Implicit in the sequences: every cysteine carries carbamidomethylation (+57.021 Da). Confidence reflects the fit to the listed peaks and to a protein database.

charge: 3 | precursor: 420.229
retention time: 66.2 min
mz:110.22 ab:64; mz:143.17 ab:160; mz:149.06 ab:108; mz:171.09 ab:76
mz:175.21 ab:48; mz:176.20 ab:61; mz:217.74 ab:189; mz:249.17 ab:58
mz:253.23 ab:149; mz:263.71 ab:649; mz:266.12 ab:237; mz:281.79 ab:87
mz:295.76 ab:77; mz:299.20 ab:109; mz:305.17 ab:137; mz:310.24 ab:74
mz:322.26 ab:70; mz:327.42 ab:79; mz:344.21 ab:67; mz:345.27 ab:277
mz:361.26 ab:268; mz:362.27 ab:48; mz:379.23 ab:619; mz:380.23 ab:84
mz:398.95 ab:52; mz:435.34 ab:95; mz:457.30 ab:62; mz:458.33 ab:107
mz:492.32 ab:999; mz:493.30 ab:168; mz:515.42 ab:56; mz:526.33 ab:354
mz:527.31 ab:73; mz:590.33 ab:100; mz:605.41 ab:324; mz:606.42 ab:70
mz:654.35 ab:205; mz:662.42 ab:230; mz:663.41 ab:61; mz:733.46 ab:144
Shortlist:
  HQLM(+15.99)AGLGLRF [99%]
Elemental formula: C56H91N17O14S | Theoretical neutral mass: 1257.6652 Da | Bonds covered: 8 of 10 | Neutral mass: 1257.665 Da
Peak assignments: 249.17 is b2-NH3; 263.71 is b4²⁺; 266.12 is b2; 299.20 is b5²⁺; 305.17 is y2-NH3; 322.26 is y2; 361.26 is b3-H2O; 379.23 is b3; 380.23 is b3 iso1; 435.34 is y3; 492.32 is y4; 493.30 is y4 iso1; 526.33 is b4; 527.31 is b4 iso1; 605.41 is y5; 606.42 is y5 iso1; 654.35 is b6; 662.42 is y6; 663.41 is y6 iso1; 733.46 is y7

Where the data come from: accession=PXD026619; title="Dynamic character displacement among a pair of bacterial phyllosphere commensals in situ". Organisms in this study: Rhizobium sp. Leaf68 and Sphingomonas sp. Leaf257. Proteolysis was carried out with trypsin. The measurements used Orbitrap Fusion as the mass spectrometer and HCD for fragmentation. Fragments were measured at unit resolution, so match them within 0.5 m/z.